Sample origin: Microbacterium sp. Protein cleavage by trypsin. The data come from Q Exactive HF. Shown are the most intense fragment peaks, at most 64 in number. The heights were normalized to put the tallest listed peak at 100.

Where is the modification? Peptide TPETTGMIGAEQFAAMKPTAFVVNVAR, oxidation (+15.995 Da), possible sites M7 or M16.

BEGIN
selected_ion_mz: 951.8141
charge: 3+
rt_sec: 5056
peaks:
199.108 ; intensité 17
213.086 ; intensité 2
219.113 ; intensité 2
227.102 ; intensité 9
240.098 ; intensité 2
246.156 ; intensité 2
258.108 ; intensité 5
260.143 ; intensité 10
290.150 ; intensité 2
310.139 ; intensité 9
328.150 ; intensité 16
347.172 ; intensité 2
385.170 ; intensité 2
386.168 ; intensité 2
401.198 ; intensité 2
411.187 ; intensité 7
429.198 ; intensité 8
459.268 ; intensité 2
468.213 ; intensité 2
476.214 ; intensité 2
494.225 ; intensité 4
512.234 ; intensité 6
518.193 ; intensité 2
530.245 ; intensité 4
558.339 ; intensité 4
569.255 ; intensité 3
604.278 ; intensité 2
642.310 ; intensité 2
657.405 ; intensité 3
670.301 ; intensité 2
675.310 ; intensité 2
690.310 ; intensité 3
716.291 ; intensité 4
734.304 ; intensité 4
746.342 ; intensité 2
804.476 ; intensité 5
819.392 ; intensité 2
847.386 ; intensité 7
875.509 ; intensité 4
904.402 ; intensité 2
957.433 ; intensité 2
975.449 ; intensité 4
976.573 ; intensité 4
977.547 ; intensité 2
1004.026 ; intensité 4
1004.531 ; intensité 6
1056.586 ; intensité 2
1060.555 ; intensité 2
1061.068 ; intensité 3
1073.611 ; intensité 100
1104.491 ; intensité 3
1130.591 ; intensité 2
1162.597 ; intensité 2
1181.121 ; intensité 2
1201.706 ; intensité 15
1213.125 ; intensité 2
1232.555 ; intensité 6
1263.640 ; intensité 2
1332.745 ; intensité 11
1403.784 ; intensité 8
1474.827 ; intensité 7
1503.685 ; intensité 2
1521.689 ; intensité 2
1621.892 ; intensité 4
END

The modification must be on M7, not on M16, to fit y12 at 1332.745, y13 at 1403.784 and y14 at 1474.827. The site turns out to be M7: TPETTGM[Oxidation]IGAEQFAAMKPTAFVVNVAR.

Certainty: 98%
Assignments: 199.108: b2, 219.113: FA internal, 227.102: PE internal, 240.098: EQ-H2O internal, 246.156: y2, 258.108: EQ internal, 260.143: MK internal, 290.150: FAA internal, 310.139: b3-H2O, 328.150: b3, 347.172: QFA internal, 386.168: GAEQ internal, 411.187: b4-H2O, 429.198: b4, 459.268: y4, 476.214: AEQF internal, 512.234: b5-H2O, 530.245: b5, 558.339: y5, 569.255: b6-H2O, 657.405: y6, 670.301: b7-CH4SO, 716.291: b7-H2O, 734.304: b7, 804.476: y7, 819.392: a8, 847.386: b8, 875.509: y8, 904.402: b9, 957.433: b10-H2O, 975.449: b10, 1004.026: y19++, 1004.531: y19++ M+1, 1056.586: y10-NH3, 1073.611: y10, 1104.491: b11, 1162.597: y22++, 1181.121: y23-CH4SO++, 1201.706: y11, 1213.125: y23++, 1232.555: b12, 1263.640: y24++, 1332.745: y12, 1403.784: y13, 1474.827: y14, 1503.685: b15-H2O, 1521.689: b15, 1621.892: y15